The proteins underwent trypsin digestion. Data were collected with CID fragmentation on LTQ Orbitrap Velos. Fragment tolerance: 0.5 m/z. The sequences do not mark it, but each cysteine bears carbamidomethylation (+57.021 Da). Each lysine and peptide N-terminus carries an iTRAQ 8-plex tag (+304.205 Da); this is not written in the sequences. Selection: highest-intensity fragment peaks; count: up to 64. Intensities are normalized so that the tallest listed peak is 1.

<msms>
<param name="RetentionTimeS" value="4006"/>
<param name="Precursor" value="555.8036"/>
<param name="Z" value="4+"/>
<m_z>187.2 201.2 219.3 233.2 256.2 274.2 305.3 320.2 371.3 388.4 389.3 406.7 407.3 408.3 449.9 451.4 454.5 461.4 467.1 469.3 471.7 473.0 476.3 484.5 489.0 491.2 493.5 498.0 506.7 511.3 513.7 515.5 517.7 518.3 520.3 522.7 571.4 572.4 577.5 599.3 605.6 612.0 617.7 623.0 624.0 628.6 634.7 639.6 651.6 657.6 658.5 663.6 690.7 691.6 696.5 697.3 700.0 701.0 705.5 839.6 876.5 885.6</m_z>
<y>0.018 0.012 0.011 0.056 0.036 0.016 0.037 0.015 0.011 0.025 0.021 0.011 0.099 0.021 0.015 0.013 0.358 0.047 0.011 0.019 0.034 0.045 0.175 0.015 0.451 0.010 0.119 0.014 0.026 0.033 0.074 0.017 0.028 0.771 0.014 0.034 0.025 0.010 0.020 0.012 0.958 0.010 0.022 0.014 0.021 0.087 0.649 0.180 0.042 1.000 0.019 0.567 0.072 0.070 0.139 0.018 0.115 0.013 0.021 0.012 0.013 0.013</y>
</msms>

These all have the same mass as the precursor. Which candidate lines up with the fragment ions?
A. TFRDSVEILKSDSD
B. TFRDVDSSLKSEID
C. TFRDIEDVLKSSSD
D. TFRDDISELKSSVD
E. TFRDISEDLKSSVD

Candidate E.

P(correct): 99%
Peak labels: 605.6 -> b10+++ or y13+++ | 634.7 -> b8++ or b11+++ | 663.6 -> b12+++ | 696.5 -> b13+++ | 407.3 -> y4+ | 628.6 -> b11-H2O+++ | 233.2 -> y2+ | 408.3 -> y4+ iso1